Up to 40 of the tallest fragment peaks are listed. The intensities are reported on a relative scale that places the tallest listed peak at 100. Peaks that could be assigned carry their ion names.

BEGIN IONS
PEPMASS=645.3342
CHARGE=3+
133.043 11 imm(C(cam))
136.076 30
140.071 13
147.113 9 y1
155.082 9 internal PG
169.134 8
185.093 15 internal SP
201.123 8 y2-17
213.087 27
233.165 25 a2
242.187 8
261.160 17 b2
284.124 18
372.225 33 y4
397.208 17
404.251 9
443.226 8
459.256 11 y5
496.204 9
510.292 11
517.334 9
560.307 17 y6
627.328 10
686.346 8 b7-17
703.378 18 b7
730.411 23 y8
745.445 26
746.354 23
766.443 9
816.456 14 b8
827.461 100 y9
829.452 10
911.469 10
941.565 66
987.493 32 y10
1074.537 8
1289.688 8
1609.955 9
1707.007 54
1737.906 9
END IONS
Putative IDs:
- FILSGANIMC(cam)PGLTSPGAK (99%)
Mods: carbamidomethylation on C10
Precursor mass error: +0.3 ppm
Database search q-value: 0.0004
From protein: Pre-PUA domain-containing protein (NEMVEDRAFT_v1g5623, A7T6F7)
Residues: 48-66
Residues the ladder does not order: F1-I2, L3-N7, G12-L13, P16-A18

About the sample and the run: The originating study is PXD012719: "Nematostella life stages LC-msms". The sample was taken from Nematostella vectensis. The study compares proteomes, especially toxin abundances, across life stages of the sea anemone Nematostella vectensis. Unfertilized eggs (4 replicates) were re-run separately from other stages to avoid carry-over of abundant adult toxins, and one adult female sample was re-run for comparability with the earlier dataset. Enzyme: trypsin. Mass spectrometer used: Q Exactive. Multiply charged fragments may be listed at their singly charged m/z, since the data were charge-deconvoluted.